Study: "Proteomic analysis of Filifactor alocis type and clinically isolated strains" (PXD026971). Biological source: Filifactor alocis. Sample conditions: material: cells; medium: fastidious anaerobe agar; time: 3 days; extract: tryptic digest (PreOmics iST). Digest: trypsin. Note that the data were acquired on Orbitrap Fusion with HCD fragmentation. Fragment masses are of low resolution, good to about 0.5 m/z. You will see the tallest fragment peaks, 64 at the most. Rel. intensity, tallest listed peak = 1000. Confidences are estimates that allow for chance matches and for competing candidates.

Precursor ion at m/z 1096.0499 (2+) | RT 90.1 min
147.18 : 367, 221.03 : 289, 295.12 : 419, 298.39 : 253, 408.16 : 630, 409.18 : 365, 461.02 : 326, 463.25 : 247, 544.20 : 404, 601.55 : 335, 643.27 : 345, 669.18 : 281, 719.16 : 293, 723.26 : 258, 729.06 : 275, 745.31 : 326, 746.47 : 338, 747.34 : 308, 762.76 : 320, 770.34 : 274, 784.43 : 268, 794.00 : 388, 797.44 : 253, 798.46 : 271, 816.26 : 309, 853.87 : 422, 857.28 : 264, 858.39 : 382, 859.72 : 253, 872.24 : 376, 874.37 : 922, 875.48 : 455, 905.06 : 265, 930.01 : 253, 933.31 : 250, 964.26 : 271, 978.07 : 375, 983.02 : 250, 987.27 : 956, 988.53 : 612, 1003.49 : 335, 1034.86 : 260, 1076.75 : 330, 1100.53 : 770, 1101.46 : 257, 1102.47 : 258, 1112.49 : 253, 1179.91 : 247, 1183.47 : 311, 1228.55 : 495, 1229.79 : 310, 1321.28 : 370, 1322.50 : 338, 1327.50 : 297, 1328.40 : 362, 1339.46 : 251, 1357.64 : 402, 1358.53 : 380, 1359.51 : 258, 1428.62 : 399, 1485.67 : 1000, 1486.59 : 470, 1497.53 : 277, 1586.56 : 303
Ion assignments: y1+ at 147.18, y5+ at 544.20, y7+ at 746.47, y8+ at 874.37, y10+ at 1100.53, y11+ at 1228.55, y12+ at 1357.64, y13+ at 1428.62, y14+ at 1485.67, b2+ at 221.03, y8-NH3+ at 857.28, b7-H2O+ at 745.31, b8-H2O+ at 816.26, y8+ iso1 at 875.48, y10+ iso1 at 1101.46, y12+ iso1 at 1358.53, y14+ iso1 at 1486.59
Top hit: GYIDQEGAEQIIQSN[+0.9840]LNAVK
P(correct): 90%
Close rivals: GYIDQEGAEQIIQSNLN[+0.9840]AVK [5%]
The doubt is over which residue is modified.
PTMs: deamidation on N15
Precursor error: +2.2 ppm
Share of listed intensity explained: 34%
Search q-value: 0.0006
From protein: Glutaconyl-CoA decarboxylase subunit alpha (gcdA, D6GTN3)
Residues: 229-248
Organism: Filifactor alocis